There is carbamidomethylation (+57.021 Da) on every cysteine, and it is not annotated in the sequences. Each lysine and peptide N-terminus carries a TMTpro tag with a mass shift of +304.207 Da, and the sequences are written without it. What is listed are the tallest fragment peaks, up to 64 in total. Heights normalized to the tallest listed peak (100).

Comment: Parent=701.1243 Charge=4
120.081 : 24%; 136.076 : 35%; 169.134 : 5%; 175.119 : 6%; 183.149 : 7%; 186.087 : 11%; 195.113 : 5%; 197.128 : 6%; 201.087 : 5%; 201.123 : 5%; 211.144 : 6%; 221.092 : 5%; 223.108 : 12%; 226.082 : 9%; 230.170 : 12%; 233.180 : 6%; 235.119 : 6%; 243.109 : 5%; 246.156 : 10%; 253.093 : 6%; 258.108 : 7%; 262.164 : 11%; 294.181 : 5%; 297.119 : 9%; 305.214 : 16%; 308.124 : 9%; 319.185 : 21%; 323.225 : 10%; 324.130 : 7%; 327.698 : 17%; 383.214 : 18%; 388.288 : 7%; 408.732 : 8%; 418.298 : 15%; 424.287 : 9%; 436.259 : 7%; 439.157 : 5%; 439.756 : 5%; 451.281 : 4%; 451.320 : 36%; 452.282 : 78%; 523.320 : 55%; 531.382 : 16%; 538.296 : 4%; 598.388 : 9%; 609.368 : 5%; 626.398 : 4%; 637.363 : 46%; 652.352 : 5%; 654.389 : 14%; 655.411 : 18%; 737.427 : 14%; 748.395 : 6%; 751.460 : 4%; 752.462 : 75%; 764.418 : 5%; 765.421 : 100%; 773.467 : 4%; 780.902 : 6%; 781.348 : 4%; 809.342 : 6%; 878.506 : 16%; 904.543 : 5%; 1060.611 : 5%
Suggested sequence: FANQILSYGAELDADHPGFK [99%]
Elemental formula: C116[13C]14H195N27[15N]4O37
Mass error: -0.0 ppm
Taxon: Rattus norvegicus
Assigned peaks:
F immonium	120.081
Y immonium	136.076
internal AN	186.087
internal AE	201.087
internal LS	201.123
internal YG	221.092
internal HP	235.119
internal NQ	243.109
internal DH	253.093
internal GAE	258.108
intact tag	305.214
internal SYG	308.124
internal ADH	324.130
a1	424.287
internal DADH	439.157
y1	451.320
b1	452.282
b2	523.320
y7 2+	538.296
y2	598.388
a3	609.368
b3	637.363
y9 2+	652.352
y3	655.411
a4	737.427
b4-NH3	748.395
y4	752.462
b4	765.421
y12 2+	780.902
b5	878.506
b7-H2O	1060.611

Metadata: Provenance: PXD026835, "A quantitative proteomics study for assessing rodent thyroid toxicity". The sample analysed here came from Rattus norvegicus. Male Wistar rats were fed the direct thyroid toxicant propylthiouracil or the indirect toxicant phenytoin at two doses for 2 or 4 weeks, or 4 weeks plus 2 weeks recovery, with vehicle-diet controls, to study thyroid toxicity by multi-omics. Liver and thyroid proteomes were measured in TMTpro 16-plex mixes, each combining treatment groups, controls and a pooled reference. The runs here are the two fractions of one liver TMT mix. Sample details: strain: Wistar (RjHan:WI), male; material: liver; fraction: 1. The protein sample was treated with trypsin for digestion. Instrument: Q Exactive HF, HCD.